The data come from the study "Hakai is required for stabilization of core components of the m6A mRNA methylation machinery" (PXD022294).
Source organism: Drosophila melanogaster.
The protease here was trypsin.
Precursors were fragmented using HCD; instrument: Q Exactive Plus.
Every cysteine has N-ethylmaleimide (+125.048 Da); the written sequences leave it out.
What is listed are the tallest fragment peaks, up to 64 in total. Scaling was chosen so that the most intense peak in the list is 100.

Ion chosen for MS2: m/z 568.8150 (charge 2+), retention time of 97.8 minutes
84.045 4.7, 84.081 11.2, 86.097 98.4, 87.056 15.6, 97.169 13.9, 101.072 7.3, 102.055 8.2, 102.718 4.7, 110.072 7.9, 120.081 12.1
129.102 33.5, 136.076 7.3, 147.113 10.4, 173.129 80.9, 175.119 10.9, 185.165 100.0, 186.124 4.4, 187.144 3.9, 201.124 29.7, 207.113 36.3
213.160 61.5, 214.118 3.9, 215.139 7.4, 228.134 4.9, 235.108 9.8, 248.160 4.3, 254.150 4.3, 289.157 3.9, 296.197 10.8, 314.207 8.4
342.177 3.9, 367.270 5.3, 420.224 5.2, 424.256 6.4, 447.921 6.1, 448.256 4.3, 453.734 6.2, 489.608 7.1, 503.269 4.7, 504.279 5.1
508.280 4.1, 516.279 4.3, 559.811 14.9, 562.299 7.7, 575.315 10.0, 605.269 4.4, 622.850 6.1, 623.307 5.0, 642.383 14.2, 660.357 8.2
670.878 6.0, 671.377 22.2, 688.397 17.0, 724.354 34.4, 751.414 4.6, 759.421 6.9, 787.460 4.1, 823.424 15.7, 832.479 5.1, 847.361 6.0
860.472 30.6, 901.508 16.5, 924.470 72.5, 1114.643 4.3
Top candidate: LVTVTDM(+15.99)LTK [99%]
Modifications: oxidation on M7
Molecular formula: C49H89N11O17S
Precursor mass error: -0.4 ppm
Matched intensity: 66%
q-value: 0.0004
Protein: GH13542p (vap, Q8IR23)
Location: 935-944
Observed mass: 1135.615 Da
Stretches of unproven order: L1-V2, M7-L8
Fragment assignments: 84.081 [imm(K-17)], 86.097 [imm(L/I)], 129.102 [y1-18], 147.113 [y1], 173.129 [internal VT-28], 185.165 [a2], 187.144 [internal LT-28], 201.124 [internal VT], 213.160 [b2], 215.139 [internal LT], 248.160 [y2], 296.197 [b3-18], 314.207 [b3], 453.734 [y8-18^2], 503.269 [y9-18^2], 508.280 [y4], 559.811 [precursor-18^2], 623.307 [y5], 660.357 [y6-64], 724.354 [y6], 759.421 [y7-64], 823.424 [y7], 860.472 [y8-64], 924.470 [y8]